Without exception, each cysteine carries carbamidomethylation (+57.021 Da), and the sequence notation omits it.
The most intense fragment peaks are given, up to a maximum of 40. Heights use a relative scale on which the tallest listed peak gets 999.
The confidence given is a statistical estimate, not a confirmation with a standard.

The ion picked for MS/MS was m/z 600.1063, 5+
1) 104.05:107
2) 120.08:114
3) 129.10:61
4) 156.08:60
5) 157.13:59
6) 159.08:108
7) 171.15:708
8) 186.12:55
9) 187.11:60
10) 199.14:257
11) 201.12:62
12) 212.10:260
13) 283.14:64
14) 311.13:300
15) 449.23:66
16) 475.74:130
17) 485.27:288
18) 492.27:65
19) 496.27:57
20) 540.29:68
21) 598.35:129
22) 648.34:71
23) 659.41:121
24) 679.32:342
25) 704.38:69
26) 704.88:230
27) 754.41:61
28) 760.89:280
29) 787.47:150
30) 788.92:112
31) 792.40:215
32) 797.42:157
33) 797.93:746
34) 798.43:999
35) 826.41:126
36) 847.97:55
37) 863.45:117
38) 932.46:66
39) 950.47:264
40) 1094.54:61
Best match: KVADALTNAVAHVDDMPNALSALSDLHAH (90%)
Mods: none; Chemical formula: C128H206N38O43S; Explained intensity: 32%; Backbone bonds with an ion: 9 of 28; Protein match: Hemoglobin subunit alpha (HBA1, P69905); Neutral mass: 2995.495 Da; Termini: one end was not made by the enzyme; Stretches of unproven order: K1-A5, T7-D15, P17-L20, S24-A28
Fragment matches:
* 104.05 = M immonium
* 156.08 = y1
* 283.14 = internal-PNA
* 449.23 = y13+++
* 475.74 = y9++
* 485.27 = b5
* 598.35 = b6
* 679.32 = y6
* 760.89 = b15++
* 792.40 = y7
* 826.41 = b16++
* 863.45 = y8
* 932.46 = y9-H2O
* 950.47 = y9
* 1094.54 = b22-NH3++

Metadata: The sample was sourced from Homo sapiens. The peptides result from digestion with trypsin. Acquired on Q Exactive with HCD.